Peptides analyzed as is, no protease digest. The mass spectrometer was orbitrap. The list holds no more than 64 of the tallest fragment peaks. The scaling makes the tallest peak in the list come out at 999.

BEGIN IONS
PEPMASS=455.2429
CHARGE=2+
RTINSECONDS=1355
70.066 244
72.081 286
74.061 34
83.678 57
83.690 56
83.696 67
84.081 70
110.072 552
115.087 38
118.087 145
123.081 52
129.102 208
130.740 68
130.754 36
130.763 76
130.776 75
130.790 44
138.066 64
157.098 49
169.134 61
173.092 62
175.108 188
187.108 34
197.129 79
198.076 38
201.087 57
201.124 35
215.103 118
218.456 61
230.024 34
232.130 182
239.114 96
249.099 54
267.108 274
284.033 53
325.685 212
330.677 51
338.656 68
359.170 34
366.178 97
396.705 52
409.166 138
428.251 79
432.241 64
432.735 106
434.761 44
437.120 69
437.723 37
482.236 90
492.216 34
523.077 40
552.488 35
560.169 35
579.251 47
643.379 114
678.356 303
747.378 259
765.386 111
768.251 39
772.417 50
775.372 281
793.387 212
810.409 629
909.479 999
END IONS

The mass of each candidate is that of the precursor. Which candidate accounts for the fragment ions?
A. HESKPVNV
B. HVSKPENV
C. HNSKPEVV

Candidate A.

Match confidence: confident, 99%
Ions assigned: 70.066 [imm(P)], 72.081 [imm(V)], 84.081 [imm(K-NH3)], 110.072 [imm(H)], 118.087 [y1], 215.103 [y2-NH3], 232.130 [y2], 239.114 [a2], 249.099 [b2-H2O], 267.108 [b2], 330.677 [b6-H2O 2+], 396.705 [b7 2+], 428.251 [y4], 482.236 [b4], 643.379 [y6], 678.356 [b6], 772.417 [y7], 775.372 [b7-NH3], 909.479 [p]